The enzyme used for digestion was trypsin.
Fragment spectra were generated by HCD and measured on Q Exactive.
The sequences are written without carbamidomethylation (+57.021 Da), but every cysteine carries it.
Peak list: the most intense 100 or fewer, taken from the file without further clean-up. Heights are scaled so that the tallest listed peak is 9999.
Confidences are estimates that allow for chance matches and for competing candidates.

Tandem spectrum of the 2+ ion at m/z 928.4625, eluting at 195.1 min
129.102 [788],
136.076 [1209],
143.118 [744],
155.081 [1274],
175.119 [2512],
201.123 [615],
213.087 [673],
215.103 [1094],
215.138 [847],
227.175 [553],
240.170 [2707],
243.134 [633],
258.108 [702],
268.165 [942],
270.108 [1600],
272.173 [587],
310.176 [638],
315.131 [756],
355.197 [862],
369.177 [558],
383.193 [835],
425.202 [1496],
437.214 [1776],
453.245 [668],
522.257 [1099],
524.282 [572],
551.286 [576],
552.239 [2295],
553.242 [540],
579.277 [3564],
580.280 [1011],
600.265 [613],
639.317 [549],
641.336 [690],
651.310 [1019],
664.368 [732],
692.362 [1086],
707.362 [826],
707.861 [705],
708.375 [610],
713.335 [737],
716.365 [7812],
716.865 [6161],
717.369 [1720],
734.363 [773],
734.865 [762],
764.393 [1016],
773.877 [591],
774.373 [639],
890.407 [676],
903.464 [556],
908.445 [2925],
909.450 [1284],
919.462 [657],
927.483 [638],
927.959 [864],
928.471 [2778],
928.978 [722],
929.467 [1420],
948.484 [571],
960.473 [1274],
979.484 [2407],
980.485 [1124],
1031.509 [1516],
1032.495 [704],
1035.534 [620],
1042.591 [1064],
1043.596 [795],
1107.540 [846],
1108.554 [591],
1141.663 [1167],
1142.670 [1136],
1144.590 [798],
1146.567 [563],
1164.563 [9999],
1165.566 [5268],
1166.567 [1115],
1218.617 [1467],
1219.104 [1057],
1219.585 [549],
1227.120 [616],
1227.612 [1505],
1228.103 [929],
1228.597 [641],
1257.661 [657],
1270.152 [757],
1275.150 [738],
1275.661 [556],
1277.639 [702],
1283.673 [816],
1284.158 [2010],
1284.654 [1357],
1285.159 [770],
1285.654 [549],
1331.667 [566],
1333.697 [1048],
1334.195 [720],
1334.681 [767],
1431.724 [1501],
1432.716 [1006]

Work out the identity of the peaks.
175.119,y1+
437.214,y3+
552.239,y4+
651.310,y5+
764.393,y6+
908.445,y8+
979.484,y9+
1107.540,y10+
1164.563,y11+
1277.639,y12+
1334.681,y13+
1431.724,y14+
716.365,y14++
773.877,y15++
310.176,b3+
425.202,b4+
522.257,b5+
579.277,b6+
692.362,b7+
948.484,b10+
707.362,y14-H2O++
551.286,a6+
664.368,a7+
919.462,parent-H2O++
155.081,int PG
201.123,int SL
213.087,int DP
215.103,int VD
268.165,int PGI
270.108,int DPG
369.177,int VDPG
383.193,int DPGI
453.245,int PGIGQ
524.282,int PGIGQA
553.242,y4+ isotope
580.280,b6+ isotope
707.861,y14-H2O++ isotope
716.865,y14++ isotope
717.369,y14++ 2nd isotope
774.373,y15++ isotope
909.450,y8+ isotope
980.485,y9+ isotope
1165.566,y11+ isotope
1166.567,y11+ 2nd isotope
1432.716,y14+ isotope

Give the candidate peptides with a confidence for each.
1. [-17.0265]-QVVDPGIGQAGSLVDFDR (confidence 0.99)

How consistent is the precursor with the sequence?
We calculate m/z 928.4629, so the error is -0.4 ppm.